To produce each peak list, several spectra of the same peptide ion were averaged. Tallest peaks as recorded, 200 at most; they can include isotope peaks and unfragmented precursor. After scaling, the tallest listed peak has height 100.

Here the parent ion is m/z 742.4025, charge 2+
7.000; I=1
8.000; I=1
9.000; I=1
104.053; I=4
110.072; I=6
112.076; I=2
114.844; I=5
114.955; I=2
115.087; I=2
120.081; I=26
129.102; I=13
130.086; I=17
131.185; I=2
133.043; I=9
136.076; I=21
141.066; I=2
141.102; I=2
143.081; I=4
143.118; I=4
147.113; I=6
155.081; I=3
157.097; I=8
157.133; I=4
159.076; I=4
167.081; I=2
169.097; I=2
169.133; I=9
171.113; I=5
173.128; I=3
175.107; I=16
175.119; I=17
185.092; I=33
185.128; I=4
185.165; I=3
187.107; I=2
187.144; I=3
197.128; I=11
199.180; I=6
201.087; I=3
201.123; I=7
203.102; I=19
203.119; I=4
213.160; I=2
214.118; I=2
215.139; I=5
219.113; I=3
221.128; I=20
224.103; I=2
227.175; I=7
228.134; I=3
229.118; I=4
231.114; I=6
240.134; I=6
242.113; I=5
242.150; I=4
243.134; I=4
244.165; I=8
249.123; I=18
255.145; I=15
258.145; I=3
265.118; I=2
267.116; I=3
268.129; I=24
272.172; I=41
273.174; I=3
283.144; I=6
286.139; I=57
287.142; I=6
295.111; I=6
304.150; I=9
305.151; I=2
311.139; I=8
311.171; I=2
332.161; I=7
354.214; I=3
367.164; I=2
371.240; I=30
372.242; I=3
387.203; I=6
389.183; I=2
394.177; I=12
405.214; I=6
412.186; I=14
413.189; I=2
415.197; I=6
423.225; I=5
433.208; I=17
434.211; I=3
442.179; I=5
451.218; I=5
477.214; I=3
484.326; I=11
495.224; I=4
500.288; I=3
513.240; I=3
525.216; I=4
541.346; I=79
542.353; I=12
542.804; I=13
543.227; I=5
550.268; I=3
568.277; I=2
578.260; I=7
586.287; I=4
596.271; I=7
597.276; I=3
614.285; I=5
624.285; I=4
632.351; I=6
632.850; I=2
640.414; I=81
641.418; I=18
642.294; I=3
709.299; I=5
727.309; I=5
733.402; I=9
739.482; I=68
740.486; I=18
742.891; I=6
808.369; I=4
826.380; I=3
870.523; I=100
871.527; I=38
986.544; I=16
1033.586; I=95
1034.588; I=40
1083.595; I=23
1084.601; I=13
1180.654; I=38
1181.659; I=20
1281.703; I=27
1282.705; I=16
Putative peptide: TTTFYMVVGIVPR
ID confidence: near certain
Chemical formula: C69H110N16O18S
Intensity explained: 79%
Order not shown by the fragments: none
Annotated peaks: 104.053 M immonium, 120.081 F immonium, 129.102 internal VG-CO, 136.076 Y immonium, 143.118 internal GI-CO, 157.097 internal VG, 169.133 internal VP-CO, 171.113 internal GI, 175.107 a2, 175.119 y1, 185.092 b2-H2O, 185.165 internal IV-CO, 197.128 internal VP, 203.102 b2, 203.119 internal MV-CO, 213.160 internal IV, 221.128 internal TF-CO, 231.114 internal MV, 249.123 internal TF, 255.145 y2-NH3, 267.116 internal YM-CO, 272.172 y2, 273.174 y2 isotope, 283.144 internal FY-CO, 286.139 b3-H2O, 287.142 b3-H2O isotope, 295.111 internal YM, 304.150 b3, 305.151 b3 isotope, 311.139 internal FY, 354.214 y3-NH3, 371.240 y3, 372.242 y3 isotope, 387.203 internal MVVG, 394.177 internal YMV, 412.186 internal TFY, 413.189 internal TFY isotope, 423.225 a4, 433.208 b4-H2O, 434.211 b4-H2O isotope, 442.179 internal FYM, 451.218 b4, 484.326 y4, 513.240 internal TTFY, 541.346 y5, 542.353 y5 isotope, 543.227 internal TFYM, 586.287 a5, 596.271 b5-H2O, 597.276 b5-H2O isotope, 614.285 b5, 632.351 y11-H2O++, 632.850 y11-H2O++ isotope, 640.414 y6, 641.418 y6 isotope, 727.309 b6-H2O, 733.402 p-H2O++, 739.482 y7, 740.486 y7 isotope, 826.380 b7-H2O, 870.523 y8, 871.527 y8 isotope, 1033.586 y9, 1034.588 y9 isotope, 1180.654 y10, 1181.659 y10 isotope, 1281.703 y11, 1282.705 y11 isotope

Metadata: The sample is from Escherichia coli. Spectra were acquired by HCD fragmentation.